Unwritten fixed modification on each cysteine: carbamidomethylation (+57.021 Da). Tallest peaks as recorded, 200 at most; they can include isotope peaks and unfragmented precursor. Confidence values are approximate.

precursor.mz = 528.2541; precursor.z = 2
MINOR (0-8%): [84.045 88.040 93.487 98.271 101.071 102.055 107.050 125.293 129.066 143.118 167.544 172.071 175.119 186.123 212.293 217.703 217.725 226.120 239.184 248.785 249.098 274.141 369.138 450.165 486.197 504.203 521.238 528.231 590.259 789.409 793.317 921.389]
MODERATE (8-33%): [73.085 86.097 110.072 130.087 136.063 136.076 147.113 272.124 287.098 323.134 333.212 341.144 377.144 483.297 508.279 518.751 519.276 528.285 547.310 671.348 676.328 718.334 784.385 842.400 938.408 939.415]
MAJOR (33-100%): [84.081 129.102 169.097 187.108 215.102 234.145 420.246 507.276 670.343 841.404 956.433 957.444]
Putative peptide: VDGNYSSVSK (confidence 99%)
Modifications: none
Calculated mass: 1054.4931 Da
Bonds covered: 9 of 9
Source protein: TonB-dependent receptor, plug (PBR_0363, D8DY14)
Residues: 422-431
Specificity: one end was not made by the enzyme
Residues whose order the peaks leave open: none
Peak identities: 84.081 Imm-K-NH3, 88.040 Imm-D, 129.102 y1-H2O, 130.087 y1-NH3, 136.076 Imm-Y, 147.113 y1, 172.071 int. GN, 187.108 a2, 215.102 b2, 234.145 y2, 272.124 b3, 274.141 int. SSV, 287.098 int. DGN, 333.212 y3, 369.138 b4-NH3, 420.246 y4, 450.165 int. DGNY, 507.276 y5, 508.279 y5 isotope, 670.343 y6, 671.348 y6 isotope, 784.385 y7, 841.404 y8, 842.400 y8 isotope, 956.433 y9, 957.444 y9 isotope

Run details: Source species: Segatella baroniae B14. Proteins were cut into peptides with trypsin. Precursors were fragmented using HCD; instrument: Q Exactive HF.